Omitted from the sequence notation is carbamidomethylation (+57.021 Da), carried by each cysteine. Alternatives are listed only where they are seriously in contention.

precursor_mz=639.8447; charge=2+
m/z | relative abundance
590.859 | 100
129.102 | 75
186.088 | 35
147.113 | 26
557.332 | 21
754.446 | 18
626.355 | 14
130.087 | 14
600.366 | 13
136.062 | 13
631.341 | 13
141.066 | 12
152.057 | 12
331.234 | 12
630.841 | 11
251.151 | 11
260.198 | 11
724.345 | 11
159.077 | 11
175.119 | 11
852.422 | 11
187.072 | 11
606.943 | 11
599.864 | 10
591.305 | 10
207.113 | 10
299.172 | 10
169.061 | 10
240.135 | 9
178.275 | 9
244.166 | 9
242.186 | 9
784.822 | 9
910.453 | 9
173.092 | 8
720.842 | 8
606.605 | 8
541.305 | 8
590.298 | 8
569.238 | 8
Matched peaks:
y_1 147.113
y_2 260.198
y_3 331.234
y_5 557.332
y_7 852.422
b_2 186.088
b_3 299.172
y_1-H2O 129.102
y_1-NH3 130.087
y_2-H2O 242.186
y_6-H3PO4 626.355
y_7-H3PO4 754.446
b_2-NH3 169.061
precursor-H3PO4++ 590.859
precursor-H2O++ 630.841
precursor-H2O++ isotope 631.341
Suggested sequence: GQLKKS(+79.97)PEALK, near certain
Molecular formula: C53H96N15O19P | Precursor mass error: +0.3 ppm | Cleavages seen: 7 of 10 | Order taken from the database: G1-Q2, K5-S6, P7-E8

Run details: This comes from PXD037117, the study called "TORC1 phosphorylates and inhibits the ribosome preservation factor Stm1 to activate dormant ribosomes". Species in the dataset: Saccharomyces cerevisiae and Homo sapiens. Sample details: extract: phosphopeptides (Fe(III)-IMAC enrichment). What were the spectra measured on? Orbitrap Fusion Lumos.